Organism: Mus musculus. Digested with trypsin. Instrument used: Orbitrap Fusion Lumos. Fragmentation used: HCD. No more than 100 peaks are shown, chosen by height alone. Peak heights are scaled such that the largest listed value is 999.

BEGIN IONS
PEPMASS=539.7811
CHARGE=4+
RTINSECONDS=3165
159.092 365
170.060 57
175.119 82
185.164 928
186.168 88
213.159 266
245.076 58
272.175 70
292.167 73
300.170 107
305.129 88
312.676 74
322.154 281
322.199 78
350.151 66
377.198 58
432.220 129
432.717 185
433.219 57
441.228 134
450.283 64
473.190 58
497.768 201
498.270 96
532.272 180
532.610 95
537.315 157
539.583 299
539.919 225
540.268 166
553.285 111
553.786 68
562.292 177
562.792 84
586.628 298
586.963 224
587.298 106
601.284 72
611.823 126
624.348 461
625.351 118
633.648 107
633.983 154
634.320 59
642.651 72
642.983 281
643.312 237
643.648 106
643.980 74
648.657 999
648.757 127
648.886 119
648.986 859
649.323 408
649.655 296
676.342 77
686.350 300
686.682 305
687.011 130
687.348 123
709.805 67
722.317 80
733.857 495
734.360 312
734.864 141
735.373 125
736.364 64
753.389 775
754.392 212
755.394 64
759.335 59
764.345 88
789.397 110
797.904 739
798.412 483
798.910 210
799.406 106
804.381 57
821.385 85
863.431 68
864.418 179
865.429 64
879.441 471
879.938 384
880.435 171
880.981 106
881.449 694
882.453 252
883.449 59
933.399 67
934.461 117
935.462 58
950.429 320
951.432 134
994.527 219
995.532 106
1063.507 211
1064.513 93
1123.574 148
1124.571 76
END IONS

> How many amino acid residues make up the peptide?
Number of residues: 17.

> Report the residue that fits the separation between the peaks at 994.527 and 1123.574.
The observed gap, 129.047, agrees with the residue mass of glutamate (E), 129.043.

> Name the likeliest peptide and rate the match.
  VLWYKDEVEIQESSKFR: 99%

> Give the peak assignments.
imm. W 159.092
y_1 175.119
a_2 185.164
a_2+i 186.168
b_2 213.159
internal DE 245.076
internal LW-CO 272.175
internal YK 292.167
internal LW 300.170
y_5^2 312.676
internal WY-CO 322.154
internal WY 350.151
y_6^2 377.198
y_7-H2O^2 432.220
y_7-NH3^2 432.717
y_7-NH3^2+i 433.219
y_7^2 441.228
y_3 450.283
internal DEVE 473.190
y_8^2 497.768
y_8^2+i 498.270
y_13^3 532.272
y_13^3+i 532.610
y_4 537.315
y_9-H2O^2 553.285
y_9-H2O^2+i 553.786
y_14^3 586.628
y_14^3+i 586.963
y_14^3+2i 587.298
y_10^2 611.823
y_5 624.348
y_5+i 625.351
y_15^3 648.657
y_15^3+i 648.986
y_15^3+2i 649.323
y_15^3+3i 649.655
y_11^2 676.342
y_16^3 686.350
y_16^3+i 686.682
y_16^3+2i 687.011
y_16^3+3i 687.348
y_12^2 733.857
y_12^2+i 734.360
y_12^2+2i 734.864
y_6-NH3 736.364
y_6 753.389
y_6+i 754.392
y_6+2i 755.394
y_13-NH3^2 789.397
y_13^2 797.904
y_13^2+i 798.412
y_13^2+2i 798.910
y_13^2+3i 799.406
y_7-H2O 863.431
y_7-NH3 864.418
y_7-NH3+i 865.429
y_14^2 879.441
y_14^2+i 879.938
y_14^2+2i 880.435
y_7 881.449
y_7+i 882.453
y_7+2i 883.449
b_7 934.461
b_7+i 935.462
y_8 994.527
y_8+i 995.532
y_9 1123.574
y_9+i 1124.571

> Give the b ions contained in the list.
b2 and b7.

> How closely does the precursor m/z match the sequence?
Expected m/z 539.7810; deviation +0.2 ppm.